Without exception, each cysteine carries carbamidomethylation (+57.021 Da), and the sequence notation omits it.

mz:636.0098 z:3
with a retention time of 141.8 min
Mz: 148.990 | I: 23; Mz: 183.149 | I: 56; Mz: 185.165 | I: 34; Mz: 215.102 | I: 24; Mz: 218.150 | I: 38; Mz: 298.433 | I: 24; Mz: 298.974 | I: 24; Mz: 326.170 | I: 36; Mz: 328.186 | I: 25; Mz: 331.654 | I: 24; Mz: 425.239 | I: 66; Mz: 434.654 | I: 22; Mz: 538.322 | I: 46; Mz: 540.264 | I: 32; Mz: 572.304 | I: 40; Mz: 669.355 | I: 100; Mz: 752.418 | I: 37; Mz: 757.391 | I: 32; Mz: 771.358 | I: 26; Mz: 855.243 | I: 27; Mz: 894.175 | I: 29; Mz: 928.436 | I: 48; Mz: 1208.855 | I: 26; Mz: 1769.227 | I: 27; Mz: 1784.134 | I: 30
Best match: IVDPLVDLLGDSPPAADAK
Conf.: very likely, 90%
Close rivals: none found
Calculated mass: 1905.0095 Da
Matched intensity: 55%
Cleavages seen: 8 of 18
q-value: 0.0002
Protein: Sorting nexin-1 (SNX1, A0A671VPE9)
Ion assignments: 218.150 (y2), 572.304 (y6), 669.355 (y7), 928.436 (y10), 328.186 (b3), 425.239 (b4), 538.322 (b5), 752.418 (b7), 185.165 (a2), 215.102 (VD internal), 326.170 (DPL internal)

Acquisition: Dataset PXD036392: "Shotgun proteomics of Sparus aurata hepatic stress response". Sample from Sparus aurata. The enzyme used for digestion was trypsin. Spectra from Q Exactive.